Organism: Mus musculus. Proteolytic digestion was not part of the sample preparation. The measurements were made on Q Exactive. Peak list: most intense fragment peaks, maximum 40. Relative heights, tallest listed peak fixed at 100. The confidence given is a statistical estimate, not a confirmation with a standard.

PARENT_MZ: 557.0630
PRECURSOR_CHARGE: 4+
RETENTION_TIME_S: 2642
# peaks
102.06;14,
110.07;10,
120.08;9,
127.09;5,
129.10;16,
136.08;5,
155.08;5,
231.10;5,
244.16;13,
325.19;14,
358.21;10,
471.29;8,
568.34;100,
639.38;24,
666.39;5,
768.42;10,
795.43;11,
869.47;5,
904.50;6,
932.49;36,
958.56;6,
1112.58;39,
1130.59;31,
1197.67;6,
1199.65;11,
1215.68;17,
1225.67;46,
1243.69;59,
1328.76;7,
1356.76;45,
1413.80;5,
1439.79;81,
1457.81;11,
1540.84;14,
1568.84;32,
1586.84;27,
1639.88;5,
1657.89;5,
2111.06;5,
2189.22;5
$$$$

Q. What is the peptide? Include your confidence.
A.
* LRVAPEEHPTLLTEAPLNPK: high, 99%

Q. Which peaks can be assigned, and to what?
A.
102.06 E immonium
110.07 H immonium
127.09 b2-NH3^2+
129.10 y1-H2O
231.10 internal TE
244.16 y2
325.19 b6-NH3^2+
358.21 y3
471.29 y4
568.34 y5
639.38 y6
666.39 b6
768.42 y7
795.43 b7
869.47 y8
904.50 a8
932.49 b8
1112.58 b10-H2O
1130.59 b10
1215.68 a11
1225.67 b11-H2O
1243.69 b11
1328.76 a12
1356.76 b12
1439.79 b13-H2O
1457.81 b13
1568.84 b14-H2O
1586.84 b14
1639.88 b15-H2O
1657.89 b15

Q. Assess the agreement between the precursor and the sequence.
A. m/z (calc) = 557.0627; error = +0.6 ppm.

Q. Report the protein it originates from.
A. Actin, alpha skeletal muscle (Acta1, P68134), residues 96 to 115; it is shared, with other genes numbering 4.

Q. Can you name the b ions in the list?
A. b6, b7, b8, b10, b11, b12, b13, b14 and b15.

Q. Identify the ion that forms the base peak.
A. Peak m/z 568.34 -> y5: the last 5 residues (PLNPK), charge 1+.